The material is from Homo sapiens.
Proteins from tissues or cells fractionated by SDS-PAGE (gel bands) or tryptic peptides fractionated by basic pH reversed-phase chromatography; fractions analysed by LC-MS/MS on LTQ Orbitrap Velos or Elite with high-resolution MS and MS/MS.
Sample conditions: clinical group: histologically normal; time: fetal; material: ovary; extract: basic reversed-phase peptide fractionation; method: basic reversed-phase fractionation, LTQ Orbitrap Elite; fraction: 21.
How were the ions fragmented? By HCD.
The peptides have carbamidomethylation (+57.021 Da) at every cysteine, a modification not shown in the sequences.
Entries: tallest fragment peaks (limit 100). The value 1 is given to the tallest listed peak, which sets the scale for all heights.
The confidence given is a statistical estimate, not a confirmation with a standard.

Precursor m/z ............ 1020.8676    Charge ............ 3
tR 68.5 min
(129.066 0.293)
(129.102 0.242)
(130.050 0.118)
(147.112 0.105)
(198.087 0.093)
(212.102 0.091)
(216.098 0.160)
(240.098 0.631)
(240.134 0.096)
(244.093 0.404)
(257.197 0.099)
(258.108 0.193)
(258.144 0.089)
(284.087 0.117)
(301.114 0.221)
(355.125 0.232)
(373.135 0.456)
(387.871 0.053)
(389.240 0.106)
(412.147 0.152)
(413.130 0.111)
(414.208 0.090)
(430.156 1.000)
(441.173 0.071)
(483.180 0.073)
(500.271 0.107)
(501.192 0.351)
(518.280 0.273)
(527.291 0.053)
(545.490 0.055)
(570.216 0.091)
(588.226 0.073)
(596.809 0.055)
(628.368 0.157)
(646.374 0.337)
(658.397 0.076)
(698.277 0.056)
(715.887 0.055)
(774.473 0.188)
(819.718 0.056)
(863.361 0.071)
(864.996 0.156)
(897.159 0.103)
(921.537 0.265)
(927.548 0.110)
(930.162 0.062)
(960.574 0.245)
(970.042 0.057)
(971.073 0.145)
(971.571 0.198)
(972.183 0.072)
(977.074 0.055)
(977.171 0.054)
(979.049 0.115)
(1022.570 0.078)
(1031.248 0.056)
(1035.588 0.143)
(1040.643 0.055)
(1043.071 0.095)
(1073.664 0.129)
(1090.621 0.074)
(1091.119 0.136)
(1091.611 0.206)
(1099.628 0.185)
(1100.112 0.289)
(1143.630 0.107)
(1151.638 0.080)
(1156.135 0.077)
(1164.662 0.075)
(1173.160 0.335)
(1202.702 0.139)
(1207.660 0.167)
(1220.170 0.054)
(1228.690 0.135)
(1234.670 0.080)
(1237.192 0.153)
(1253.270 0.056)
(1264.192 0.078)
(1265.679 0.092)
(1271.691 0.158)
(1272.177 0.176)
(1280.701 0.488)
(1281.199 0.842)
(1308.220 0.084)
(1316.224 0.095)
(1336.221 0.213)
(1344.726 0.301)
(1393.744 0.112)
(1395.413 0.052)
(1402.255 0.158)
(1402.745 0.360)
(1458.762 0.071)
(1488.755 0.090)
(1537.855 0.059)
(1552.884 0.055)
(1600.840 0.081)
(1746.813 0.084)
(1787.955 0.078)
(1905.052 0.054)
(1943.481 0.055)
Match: (+42.01)-SQDGASQFQEVIRQELELSVKKELEK
Est. probability: 0.99
Mods: acetylation on the N-terminus
Formula: C132H218N36O47
Cleavages seen: 21 of 25
Fragment assignments:
  430.156 b4+
  1281.199 y21++ M+1
  240.098 b2-H2O+
  1280.701 y21++
  373.135 b3+
  244.093 internal-QD
  1402.745 y24++ M+1
  501.192 b5+
  646.374 y5+
  1173.160 y19++
  1344.726 y23++
  129.066 internal-GA
  518.280 y4+
  921.537 y15++
  960.574 y8+
  129.102 y1-H2O+
  355.125 b3-H2O+
  301.114 internal-QDG
  1336.221 y23-NH3++
  1091.611 y18-NH3++ M+1
  971.571 y16++ M+1
  258.108 b2+
  774.473 y6+
  1099.628 y18++
  1272.177 b22++
  216.098 internal-SQ
  1271.691 y21-H2O++
  1402.255 y24++
  628.368 y5-H2O+
  864.996 y14++
  1237.192 y20++
  412.147 b4-H2O+
  971.073 y16++
  1035.588 y17++
  1202.702 y10+
  1091.119 y18-NH3++
  1228.690 y20-NH3++
  1073.664 y9+
  130.050 b1+
  1393.744 y24-NH3++
  413.130 b4-NH3+
  500.271 y4-H2O+
  389.240 y3+
  147.112 y1+
  257.197 internal-KK
  1316.224 y22++
  198.087 internal-SQ-H2O
  570.216 b6-H2O+
  414.208 internal-RQE
  258.144 y2-H2O+
  658.397 y11++
  1164.662 y19-NH3++
  1090.621 y18-H2O++
  483.180 b5-H2O+
  588.226 b6+
  863.361 b8+
  698.277 b7-H2O+
  527.291 internal-IRQE